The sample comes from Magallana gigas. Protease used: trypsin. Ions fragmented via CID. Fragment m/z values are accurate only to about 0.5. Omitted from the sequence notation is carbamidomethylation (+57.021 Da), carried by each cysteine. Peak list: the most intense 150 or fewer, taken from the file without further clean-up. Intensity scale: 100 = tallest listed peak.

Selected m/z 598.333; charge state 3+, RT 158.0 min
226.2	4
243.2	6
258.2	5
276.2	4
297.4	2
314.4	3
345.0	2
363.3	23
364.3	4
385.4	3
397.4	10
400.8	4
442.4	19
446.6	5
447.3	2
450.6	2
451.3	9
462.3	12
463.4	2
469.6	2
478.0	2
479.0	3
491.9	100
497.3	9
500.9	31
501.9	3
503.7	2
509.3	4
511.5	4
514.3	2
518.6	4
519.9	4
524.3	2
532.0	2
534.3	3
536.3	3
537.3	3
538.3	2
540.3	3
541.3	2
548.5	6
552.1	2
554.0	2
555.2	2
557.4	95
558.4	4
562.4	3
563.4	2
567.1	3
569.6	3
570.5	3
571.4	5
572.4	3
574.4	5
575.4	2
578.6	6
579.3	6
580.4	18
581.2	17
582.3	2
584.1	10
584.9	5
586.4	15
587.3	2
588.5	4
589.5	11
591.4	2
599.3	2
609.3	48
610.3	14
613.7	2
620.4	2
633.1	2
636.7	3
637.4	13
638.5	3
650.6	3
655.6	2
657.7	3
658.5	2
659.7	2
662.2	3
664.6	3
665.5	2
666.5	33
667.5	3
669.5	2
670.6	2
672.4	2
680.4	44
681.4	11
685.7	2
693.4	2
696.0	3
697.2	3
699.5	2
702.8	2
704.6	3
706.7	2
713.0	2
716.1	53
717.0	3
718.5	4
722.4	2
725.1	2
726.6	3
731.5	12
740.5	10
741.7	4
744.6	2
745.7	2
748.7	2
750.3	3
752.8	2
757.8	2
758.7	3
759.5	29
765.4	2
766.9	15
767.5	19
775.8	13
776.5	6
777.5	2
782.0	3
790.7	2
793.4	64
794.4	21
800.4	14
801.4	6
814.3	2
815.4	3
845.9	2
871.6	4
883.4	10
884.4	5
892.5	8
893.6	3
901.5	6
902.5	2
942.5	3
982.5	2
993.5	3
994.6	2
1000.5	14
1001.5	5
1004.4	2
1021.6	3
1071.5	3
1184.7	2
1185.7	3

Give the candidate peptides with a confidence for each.
- NQAPLLYTVIAFVSEK | firm

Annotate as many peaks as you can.
276.2 y2, 363.3 y3, 462.3 y4, 609.3 y5, 680.4 y6, 793.4 y7, 397.4 y7 2+, 892.5 y8, 993.5 y9, 497.3 y9 2+, 740.5 y13 2+, 775.8 y14 2+, 243.2 b2, 524.3 b5, 637.4 b6, 800.4 b7, 901.5 b8, 451.3 b8 2+, 1000.5 b9, 500.9 b9 2+, 557.4 b10 2+, 1184.7 b11, 666.5 b12 2+, 716.1 b13 2+, 759.5 b14 2+, 731.5 y13-H2O 2+, 883.4 b8-H2O, 442.4 b8-H2O 2+, 491.9 b9-H2O 2+, 584.1 b11-H2O 2+, 364.3 y3 iso1, 463.4 y4 iso1, 610.3 y5 iso1, 638.5 b6 iso1, 681.4 y6 iso1, 794.4 y7 iso1, 801.4 b7 iso1, 893.6 y8 iso1, 902.5 b8 iso1, 994.6 y9 iso1, 1001.5 b9 iso1

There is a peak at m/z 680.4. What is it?
Assignment for m/z 680.4: y6, i.e. the last 6 residues (AFVSEK), charge 1+.

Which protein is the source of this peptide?
Mitochondria-eating protein C-terminal domain-containing protein (A0A8W8KLD6), residues 50 to 65; the same sequence is also encoded elsewhere (other genes: 1).

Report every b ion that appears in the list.
b2, b5, b6, b7, b8, b9, b10, b11, b12, b13 and b14.

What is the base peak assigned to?
The ion b9-H2O 2+ accounts for m/z 491.9: the first 9 residues (NQAPLLYTV), charge 2+ after loss of water.